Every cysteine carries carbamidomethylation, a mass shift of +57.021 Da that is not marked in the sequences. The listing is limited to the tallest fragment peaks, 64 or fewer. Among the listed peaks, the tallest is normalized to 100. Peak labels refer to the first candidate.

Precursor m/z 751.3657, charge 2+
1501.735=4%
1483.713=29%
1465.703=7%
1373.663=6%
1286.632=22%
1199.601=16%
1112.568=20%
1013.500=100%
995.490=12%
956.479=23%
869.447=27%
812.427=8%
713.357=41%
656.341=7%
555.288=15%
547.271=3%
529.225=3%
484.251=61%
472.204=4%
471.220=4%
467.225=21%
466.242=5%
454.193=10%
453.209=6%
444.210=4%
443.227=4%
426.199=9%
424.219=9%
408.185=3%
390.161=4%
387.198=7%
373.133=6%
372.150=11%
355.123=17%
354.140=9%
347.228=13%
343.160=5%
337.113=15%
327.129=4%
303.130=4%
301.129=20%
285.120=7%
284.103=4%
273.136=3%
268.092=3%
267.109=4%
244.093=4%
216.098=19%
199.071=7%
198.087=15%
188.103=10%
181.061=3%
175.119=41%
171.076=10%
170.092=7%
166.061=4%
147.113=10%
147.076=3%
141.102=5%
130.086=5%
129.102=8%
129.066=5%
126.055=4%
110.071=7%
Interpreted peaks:
- y1, 175.119
- y3, 387.198
- y4, 484.251
- y5, 555.288
- y6, 656.341
- y7, 713.357
- y8, 812.427
- y9, 869.447
- y10, 956.479
- y11, 1013.500
- y12, 1112.568
- y13, 1199.601
- y14, 1286.632
- y15, 1373.663
- b2, 216.098
- b3, 303.130
- b4, 390.161
- y4-H2O, 466.242
- y4-NH3, 467.225
- y11-H2O, 995.490
- b2-H2O, 198.087
- b2-NH3, 199.071
- b3-H2O, 285.120
- b4-H2O, 372.150
- b4-NH3, 373.133
- b5-H2O, 471.220
- b5-NH3, 472.204
- b6-NH3, 529.225
- a2, 188.103
Candidate peptides:
* QSSSVGSGVGTAPPDR, probability 0.99
Modified residues: none | Chemical formula: C60H100N20O25 | Calculated monoisotopic mass: 1500.7168 Da | Mass error: -0.0 ppm | Protein match: Erythroid differentiation-related factor 1 (LOC118270319, A0A9R0D6K7) | Location: 572-587 | Neutral mass: 1500.717 Da | Order taken from the database: P14-D15

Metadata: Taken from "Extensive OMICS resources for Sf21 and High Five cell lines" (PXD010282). The study covers Spodoptera frugiperda and Trichoplusia ni. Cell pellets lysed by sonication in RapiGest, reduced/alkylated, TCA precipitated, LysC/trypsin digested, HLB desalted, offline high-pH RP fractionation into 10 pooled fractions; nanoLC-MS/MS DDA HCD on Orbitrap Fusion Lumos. Sample details: strain: Sf21; material: cells; extract: tryptic peptides, high pH reversed-phase prefractionated; method: MaxQuant Andromeda peak list, HCD FTMS. The sample was digested using trypsin. Where isotope peaks gave a fragment's charge, it was converted to its singly charged m/z.